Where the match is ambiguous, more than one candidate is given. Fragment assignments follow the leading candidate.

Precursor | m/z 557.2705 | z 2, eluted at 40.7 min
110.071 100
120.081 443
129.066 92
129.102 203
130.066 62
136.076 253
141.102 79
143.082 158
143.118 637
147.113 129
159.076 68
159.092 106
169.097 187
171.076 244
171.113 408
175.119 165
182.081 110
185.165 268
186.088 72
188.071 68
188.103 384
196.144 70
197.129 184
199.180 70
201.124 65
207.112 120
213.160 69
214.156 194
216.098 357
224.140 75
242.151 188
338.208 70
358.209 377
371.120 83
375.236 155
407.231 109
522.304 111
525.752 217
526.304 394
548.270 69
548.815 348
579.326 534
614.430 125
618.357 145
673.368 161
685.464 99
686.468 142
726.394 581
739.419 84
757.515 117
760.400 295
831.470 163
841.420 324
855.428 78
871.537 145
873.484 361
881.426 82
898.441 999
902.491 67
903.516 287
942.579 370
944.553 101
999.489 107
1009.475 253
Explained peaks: 120.081 is F immonium, 175.119 is y1, 188.103 is a2, 216.098 is b2, 358.209 is y3-NH3, 371.120 is b4-NH3, 375.236 is y3, 522.304 is y4, 548.270 is precursor-H2O++, 579.326 is y5, 726.394 is y6, 841.420 is y7, 898.441 is y8, 999.489 is y9
Plausible peptides:
1) NTGDFGFSLR, probability 0.99
Modifications: none; Formula: C49H72N14O16; Calculated monoisotopic mass: 1112.5251 Da; Share of listed intensity explained: 36%; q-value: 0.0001; Measured neutral mass: 1112.526 Da

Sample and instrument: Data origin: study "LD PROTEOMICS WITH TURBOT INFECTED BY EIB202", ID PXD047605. Sampled organism(s): Scophthalmus maximus. Protein cleavage by trypsin. Which instrument and fragmentation? Q Exactive HF and HCD.